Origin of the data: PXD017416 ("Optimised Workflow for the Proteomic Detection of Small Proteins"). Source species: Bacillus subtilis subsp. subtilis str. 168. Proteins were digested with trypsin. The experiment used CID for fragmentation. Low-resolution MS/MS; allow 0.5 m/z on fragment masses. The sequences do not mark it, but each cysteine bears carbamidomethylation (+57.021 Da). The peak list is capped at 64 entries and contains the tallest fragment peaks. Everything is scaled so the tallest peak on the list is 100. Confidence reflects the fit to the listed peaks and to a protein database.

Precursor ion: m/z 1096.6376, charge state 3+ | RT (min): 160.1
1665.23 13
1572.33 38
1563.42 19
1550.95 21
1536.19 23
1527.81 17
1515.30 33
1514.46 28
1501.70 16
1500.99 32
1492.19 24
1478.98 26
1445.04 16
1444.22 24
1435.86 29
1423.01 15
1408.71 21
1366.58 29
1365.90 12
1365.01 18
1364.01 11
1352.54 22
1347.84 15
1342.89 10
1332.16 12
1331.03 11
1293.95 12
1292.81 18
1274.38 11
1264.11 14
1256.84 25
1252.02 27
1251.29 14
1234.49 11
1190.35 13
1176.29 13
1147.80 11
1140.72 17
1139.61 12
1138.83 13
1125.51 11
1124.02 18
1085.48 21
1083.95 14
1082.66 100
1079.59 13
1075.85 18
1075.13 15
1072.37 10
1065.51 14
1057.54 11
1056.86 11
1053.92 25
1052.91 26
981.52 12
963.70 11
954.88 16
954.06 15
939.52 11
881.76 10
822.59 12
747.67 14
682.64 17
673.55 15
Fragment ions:
y10+	1052.91
y11+ +A	1124.02
y12+ +Q	1252.02
y13+ +L	1365.01
b8+	881.76
b20++	1082.66
b26++	1408.71
b27++ +A	1444.22
b29++ +LA	1536.19
b13-NH3+	1364.01
y13+ 13C	1365.90
First choice: (carb)-ALAELPSREGLLSMLLSVLQAPVRNLALAAK
Match probability: 35%
Precursor neutral mass: 3286.891 Da